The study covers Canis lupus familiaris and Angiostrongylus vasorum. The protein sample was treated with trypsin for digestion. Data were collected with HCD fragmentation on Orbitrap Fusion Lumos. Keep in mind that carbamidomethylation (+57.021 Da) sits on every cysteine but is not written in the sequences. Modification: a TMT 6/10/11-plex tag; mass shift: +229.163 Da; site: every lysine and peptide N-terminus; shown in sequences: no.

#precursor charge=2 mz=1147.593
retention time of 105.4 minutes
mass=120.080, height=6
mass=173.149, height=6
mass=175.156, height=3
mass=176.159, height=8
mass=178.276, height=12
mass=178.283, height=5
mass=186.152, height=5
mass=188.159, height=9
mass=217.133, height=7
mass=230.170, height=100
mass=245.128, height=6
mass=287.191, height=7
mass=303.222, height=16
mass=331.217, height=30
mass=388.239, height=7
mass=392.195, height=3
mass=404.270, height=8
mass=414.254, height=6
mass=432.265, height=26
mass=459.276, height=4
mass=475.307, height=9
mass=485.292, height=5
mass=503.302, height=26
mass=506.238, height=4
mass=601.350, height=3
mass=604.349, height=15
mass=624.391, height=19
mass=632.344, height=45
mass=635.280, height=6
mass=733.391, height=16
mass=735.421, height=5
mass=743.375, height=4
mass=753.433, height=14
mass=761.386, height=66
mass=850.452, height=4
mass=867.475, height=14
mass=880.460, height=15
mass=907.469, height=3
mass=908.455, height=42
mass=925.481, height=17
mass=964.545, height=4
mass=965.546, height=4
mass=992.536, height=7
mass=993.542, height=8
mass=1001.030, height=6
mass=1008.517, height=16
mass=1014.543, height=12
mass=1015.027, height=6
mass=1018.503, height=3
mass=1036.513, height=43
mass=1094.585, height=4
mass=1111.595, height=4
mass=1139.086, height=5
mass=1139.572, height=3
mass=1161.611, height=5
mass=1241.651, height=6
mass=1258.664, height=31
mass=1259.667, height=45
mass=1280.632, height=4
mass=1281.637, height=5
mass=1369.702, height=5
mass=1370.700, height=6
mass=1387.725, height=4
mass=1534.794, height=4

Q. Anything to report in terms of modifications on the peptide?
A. None to report.

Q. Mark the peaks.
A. y3 +KTF = 624.391, y4 +E = 753.433, y5 +N = 867.475, y6 +F = 1014.543, y7 +F = 1161.611, y8 +P = 1258.664, b1 +T = 331.217, b2 +T = 432.265, b3 +A = 503.302, b4 +E = 632.344, b5 +E = 761.386, b6 +F = 908.455, b7 +Q = 1036.513, b9 +PF = 1280.632, y4-H2O = 735.421, y5-NH3 = 850.452, y9-NH3 = 1369.702, b2-H2O = 414.254, b3-H2O = 485.292, b5-H2O = 743.375, b7-H2O = 1018.503, a1 = 303.222, a2 = 404.270, a3 = 475.307, a4 = 604.349, a5 = 733.391, a6 = 880.460, a7 = 1008.517, int PF-CO = 217.133, int PF = 245.128, int PFF = 392.195, int PFFN = 506.238, int NEK = 601.350, int PFFNE = 635.280, int PFFNEK = 992.536, immonium F = 120.080, cleaved tag = 230.170, int PFFNEK iso1 = 993.542, y8 iso1 = 1259.667, b9 iso1 = 1281.637, y9-NH3 iso1 = 1370.700

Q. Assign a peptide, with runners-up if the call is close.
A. TTAEEFQPFFNEKTF, 0.99

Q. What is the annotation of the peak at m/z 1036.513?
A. Assignment for m/z 1036.513: b7, i.e. the first 7 residues (TTAEEFQ), charge 1+.

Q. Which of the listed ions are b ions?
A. b1, b2, b3, b4, b5, b6, b7 and b9.

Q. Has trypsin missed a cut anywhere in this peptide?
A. 1 missed: after K13.